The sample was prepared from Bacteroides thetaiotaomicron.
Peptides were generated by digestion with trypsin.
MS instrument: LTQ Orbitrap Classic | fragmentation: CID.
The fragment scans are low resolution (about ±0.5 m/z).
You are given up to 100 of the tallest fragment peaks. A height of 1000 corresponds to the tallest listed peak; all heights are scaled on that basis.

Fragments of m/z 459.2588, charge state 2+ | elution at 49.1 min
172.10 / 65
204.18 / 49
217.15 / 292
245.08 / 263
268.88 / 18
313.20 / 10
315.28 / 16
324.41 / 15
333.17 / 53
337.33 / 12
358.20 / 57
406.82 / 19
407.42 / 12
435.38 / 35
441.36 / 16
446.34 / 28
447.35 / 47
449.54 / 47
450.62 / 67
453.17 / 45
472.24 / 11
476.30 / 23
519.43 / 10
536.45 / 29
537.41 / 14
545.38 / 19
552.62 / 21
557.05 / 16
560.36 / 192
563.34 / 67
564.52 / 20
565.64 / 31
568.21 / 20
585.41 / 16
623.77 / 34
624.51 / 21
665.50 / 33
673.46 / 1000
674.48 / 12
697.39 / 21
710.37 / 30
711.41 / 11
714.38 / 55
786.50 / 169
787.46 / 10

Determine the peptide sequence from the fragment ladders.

Converting the precursor at m/z 459.2588 (2+) to neutral mass gives 916.503 Da.

y series read C-terminus first; origin at water plus a proton (19.018):
y2 204.18: +185.16 = a gap that may be A + N, or G + K/Q (this step gives no order)
y3 333.17: +128.99 = E
y4 446.34: +113.17 = L/I
y5 560.36: +114.02 = N
y6 673.46: +113.10 = L/I
y7 786.50: +113.04 = L/I
From the final y ion to the whole peptide (MH+): 131.01 = M

b ions read from the N-terminal end; the starting point is a proton (1.007):
b2 245.08: +244.07 = a gap that may be D + E, or F + P, or L/I + M, or M(+15.99) + P (this step gives no order)
b3 358.20: +113.12 = L/I
b5 585.41: +227.21 = a gap that may be A + R, or K/Q + V, or L/I + N (this step gives no order)
b6 714.38: +128.97 = E
From the end of the b ladder to the whole peptide (MH+, less water): 185.12 = a gap that may be A + N, or G + K/Q (this step gives no order)

Together the steps give MLLNLE[185.16 Da], with each open stretch written as its mass. Each L may be isoleucine.

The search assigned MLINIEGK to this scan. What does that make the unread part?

Gap 185.16 -> GK (185.116)
The whole peptide comes to 916.505 Da, against 916.503 measured.

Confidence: 0.99
Fragment ions: 204.18 is y2, 217.15 is a2, 245.08 is b2, 333.17 is y3, 358.20 is b3, 446.34 is y4, 560.36 is y5, 585.41 is b5, 673.46 is y6, 674.48 is y6 iso1, 697.39 is b6-NH3, 714.38 is b6, 786.50 is y7, 787.46 is y7 iso1